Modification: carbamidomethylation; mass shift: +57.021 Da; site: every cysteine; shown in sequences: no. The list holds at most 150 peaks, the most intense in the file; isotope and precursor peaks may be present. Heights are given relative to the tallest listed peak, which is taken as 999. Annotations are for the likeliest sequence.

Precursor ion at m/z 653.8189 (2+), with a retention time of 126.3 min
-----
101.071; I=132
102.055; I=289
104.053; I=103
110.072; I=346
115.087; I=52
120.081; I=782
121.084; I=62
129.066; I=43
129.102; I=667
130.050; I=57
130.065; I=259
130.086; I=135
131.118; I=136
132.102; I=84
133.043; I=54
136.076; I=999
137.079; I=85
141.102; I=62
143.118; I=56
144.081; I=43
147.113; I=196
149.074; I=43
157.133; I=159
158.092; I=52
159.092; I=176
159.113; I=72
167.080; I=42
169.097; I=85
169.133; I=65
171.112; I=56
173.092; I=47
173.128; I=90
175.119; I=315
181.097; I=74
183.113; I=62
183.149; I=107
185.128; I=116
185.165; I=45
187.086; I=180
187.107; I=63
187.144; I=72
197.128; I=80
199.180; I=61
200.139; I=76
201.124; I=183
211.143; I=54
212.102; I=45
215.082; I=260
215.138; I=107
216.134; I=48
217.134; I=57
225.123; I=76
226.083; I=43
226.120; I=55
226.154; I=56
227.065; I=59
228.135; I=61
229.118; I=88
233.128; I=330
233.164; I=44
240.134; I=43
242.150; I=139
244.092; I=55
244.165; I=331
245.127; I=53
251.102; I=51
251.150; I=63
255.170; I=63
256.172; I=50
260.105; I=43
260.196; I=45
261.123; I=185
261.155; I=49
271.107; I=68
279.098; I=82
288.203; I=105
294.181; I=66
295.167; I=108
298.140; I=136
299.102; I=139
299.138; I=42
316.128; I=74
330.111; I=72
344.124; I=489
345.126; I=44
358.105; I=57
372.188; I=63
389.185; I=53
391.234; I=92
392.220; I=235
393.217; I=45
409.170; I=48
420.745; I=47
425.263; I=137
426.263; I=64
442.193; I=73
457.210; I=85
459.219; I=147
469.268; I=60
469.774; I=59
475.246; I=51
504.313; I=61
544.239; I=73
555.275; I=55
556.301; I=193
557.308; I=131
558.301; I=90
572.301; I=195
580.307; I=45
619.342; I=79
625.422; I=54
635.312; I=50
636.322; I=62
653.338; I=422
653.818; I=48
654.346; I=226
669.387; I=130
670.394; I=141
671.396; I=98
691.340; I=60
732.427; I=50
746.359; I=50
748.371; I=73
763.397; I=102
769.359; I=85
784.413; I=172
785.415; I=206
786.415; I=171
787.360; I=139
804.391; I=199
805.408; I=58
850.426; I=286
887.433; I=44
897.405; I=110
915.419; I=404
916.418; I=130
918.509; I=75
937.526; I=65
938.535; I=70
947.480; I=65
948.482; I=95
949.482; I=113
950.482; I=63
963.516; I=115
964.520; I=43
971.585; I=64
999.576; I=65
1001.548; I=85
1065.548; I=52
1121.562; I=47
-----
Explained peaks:
132.102,y1 +L
295.167,y2 +Y
392.220,y3 +P
635.312,y5 +DQ
763.397,y6 +K
850.426,y7 +S
963.516,y8 +L
215.082,b1 +(fo)-W
344.124,b2 +E
457.210,b3 +L
544.239,b4 +S
787.360,b6 +KD
915.419,b7 +Q
769.359,b6-H2O
897.405,b7-H2O
187.086,a1
316.128,a2
653.818,p++
372.188,int KDQ
459.219,int SKDQ
101.071,imm Q
102.055,imm E
136.076,imm Y
159.092,imm W
137.079,imm Y 13C
345.126,b2 13C
916.418,b7 13C
964.520,y8 13C
Proposed sequence: (fo)-WELSKDQPYL
Certainty: probable, 90%
Theoretical neutral mass: 1305.6241 Da | Precursor error: -0.7 ppm | Backbone bonds with an ion: 9 of 9 | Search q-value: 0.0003 | Species: Mus musculus | Neutral mass: 1305.623 Da | Order not fixed by the main ion series: none

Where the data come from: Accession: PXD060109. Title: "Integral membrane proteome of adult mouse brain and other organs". The sample was taken from Mus musculus. Experimental condition: genotype: wild type; material: heart; extract: integral membrane fraction (carbonate-extracted); time: adult. The enzyme used for digestion was trypsin.